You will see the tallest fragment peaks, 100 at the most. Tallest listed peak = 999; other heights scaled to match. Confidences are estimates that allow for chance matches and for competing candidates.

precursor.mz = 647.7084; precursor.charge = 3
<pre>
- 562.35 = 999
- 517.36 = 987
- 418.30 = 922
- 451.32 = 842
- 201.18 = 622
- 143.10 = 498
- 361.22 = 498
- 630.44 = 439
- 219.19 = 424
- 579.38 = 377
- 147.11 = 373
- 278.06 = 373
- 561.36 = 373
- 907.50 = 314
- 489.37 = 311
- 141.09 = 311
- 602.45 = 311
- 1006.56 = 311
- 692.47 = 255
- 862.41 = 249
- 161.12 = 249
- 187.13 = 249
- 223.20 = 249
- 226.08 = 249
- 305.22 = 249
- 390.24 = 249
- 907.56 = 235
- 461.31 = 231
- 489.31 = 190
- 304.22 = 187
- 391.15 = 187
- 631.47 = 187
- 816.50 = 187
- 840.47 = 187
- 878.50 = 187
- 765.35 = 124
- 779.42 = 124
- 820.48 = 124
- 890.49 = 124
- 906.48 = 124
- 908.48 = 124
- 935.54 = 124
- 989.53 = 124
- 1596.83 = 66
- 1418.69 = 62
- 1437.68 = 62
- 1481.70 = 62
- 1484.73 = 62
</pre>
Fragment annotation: 562.35 y2-NH3, 517.36 b2, 418.30 b1, 451.32 y1, 630.44 b3, 579.38 y2, 278.06 int(C[Methylthio]Q), 907.50 b5, 489.37 a2, 602.45 a3, 1006.56 b6, 692.47 y3, 391.15 int(LC[Methylthio]Q), 890.49 b5-NH3, 935.54 y5, 989.53 b6-NH3
Peptide call: [iTRAQ8plex]-LVLC[Methylthio]QVNEIQK[iTRAQ8plex], 99%
Intensity explained: 49%; Bond coverage: 8 of 10; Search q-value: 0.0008; From protein: Keratin, type I cytoskeletal 23 (KRT23, Q9C075); Protein positions: 410-420; Order not fixed by the main ion series: C4-Q5, N7-E8

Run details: Taxonomy: Homo sapiens. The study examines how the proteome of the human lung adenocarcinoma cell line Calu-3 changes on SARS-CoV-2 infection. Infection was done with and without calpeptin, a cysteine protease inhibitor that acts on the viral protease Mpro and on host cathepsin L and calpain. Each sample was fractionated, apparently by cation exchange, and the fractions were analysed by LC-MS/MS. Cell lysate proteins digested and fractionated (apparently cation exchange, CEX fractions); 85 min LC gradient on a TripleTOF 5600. Sample details: strain: Calu-3; material: cells. Proteins were proteolysed with trypsin. Spectrometer: TripleTOF 5600.